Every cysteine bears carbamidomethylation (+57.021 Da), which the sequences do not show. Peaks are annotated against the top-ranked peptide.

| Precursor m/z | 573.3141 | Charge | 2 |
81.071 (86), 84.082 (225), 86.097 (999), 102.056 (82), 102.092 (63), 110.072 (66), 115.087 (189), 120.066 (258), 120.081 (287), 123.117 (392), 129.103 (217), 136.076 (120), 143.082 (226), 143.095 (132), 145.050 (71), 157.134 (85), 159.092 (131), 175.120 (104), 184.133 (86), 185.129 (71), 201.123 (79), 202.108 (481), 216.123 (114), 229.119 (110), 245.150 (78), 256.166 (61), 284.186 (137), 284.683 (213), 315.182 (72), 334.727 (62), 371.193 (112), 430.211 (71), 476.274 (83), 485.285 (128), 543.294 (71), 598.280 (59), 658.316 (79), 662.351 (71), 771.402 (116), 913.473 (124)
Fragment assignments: y1 120.07; y4 476.27; y5 662.35; b2 143.08; b3 256.17; b4 371.19; b8 913.47; y1-H2O 102.06; a2 115.09; internal WKD 430.21; internal DLWK 543.29; immonium K-NH3 84.08; immonium L/I 86.10; immonium W 159.09
Proposed sequence: AALDLWKDIT (firm)
Mods: none; Monoisotopic mass: 1144.6128 Da; Backbone bonds with an ion: 7 of 9; Protein match: Ribulose bisphosphate carboxylase large chain (rbcL, P24313); Protein positions: 460-469; Protein's organism: Ectocarpus siliculosus; Residues the ladder does not order: K7-D8

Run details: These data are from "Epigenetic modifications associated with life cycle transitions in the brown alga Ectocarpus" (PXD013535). Species of origin: Ectocarpus siliculosus. Sample conditions: strain: Ec32; material: histones from isolated nuclei; extract: acid-extracted histones, SDS-PAGE gel band, protease digest. Digested with trypsin. Instrument = Q Exactive HF-X; fragmentation = HCD.